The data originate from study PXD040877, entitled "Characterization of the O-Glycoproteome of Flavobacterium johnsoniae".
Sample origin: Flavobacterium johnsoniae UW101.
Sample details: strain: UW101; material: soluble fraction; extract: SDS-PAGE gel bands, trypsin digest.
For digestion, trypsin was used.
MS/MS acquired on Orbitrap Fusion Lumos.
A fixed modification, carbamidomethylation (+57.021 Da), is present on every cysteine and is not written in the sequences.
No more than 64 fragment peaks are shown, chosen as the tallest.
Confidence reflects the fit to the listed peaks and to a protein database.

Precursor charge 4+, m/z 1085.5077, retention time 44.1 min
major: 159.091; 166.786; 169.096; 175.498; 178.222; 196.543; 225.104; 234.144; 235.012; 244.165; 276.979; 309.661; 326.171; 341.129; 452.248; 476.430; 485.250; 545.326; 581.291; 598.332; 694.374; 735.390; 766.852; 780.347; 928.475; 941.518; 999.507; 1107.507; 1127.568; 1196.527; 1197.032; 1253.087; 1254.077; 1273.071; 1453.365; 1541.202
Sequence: SFLHLHPDIACVTSM[Oxidation]DADHLDIYGTSDAIQASFIEFASK (90%)
PTMs: oxidation on M15; Monoisotopic mass: 4338.0249 Da; Mass error: -5.4 ppm; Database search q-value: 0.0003; From protein: UDP-N-acetylmuramate--L-alanine ligase (murC, A5FIY4); Protein positions: 173-211; Measured neutral mass: 4338.002 Da; Order not shown by the fragments: S1-H4, P7-D21, Y23-I29, S32-F33, F36-A37, S38-K39
Marked peaks: 234.14 [y2] | 326.17 [internal PDI] | 452.25 [y4] | 485.25 [b4] | 581.29 [y5] | 598.33 [b5] | 694.37 [y6] | 735.39 [b6] | 928.48 [y8] | 999.51 [y9] | 1127.57 [y10] | 1196.53 [b21^2+] | 1197.03 [b21^2+ M+1] | 1253.09 [b22^2+]